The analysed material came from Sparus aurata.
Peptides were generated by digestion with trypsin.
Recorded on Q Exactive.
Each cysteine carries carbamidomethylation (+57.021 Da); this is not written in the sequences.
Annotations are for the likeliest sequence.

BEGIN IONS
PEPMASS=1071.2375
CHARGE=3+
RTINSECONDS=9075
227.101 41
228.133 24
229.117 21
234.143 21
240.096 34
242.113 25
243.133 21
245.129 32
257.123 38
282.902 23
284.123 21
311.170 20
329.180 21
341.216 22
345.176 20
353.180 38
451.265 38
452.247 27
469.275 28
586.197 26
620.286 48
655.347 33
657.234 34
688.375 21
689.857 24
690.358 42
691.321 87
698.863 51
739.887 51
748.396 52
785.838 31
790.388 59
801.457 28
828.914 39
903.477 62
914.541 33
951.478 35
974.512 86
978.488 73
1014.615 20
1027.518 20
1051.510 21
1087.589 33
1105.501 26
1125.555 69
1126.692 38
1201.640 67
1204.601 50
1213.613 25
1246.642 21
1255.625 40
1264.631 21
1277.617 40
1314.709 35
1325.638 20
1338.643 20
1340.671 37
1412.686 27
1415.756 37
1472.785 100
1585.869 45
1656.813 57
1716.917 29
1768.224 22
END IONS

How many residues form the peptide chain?
Peptide length = 29 residues.

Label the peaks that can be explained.
y14 1472.785
y6 691.321
y9 974.512
y11 1201.640
y8 903.477
y7 790.388
b13++ 748.396
b12++ 698.863
b13-NH3++ 739.887
y5 620.286
y15 1585.869
b12-NH3++ 690.358
int. PE 227.101
b3-NH3 353.180
b4-H2O 451.265
b2 257.123
y13 1415.756
y12 1314.709
b2-NH3 240.096
y10 1087.589
int. ML 245.129
y16 1716.917
b4 469.275
y8++ 452.247
b12-H2O++ 689.857
int. LN 228.133
int. QLV 341.216
b9-NH3 1051.510
int. NTL 329.180
y2 234.143
int. NTL-H2O 311.170
y3-H2O 345.176

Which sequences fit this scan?
QQLVKPEMNTLNVMLGTLNLALVAEQESK
Estimated confidence: confident
Could also be: nothing close

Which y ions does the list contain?
y2, y5, y6, y7, y8, y9, y10, y11, y12, y13, y14, y15 and y16.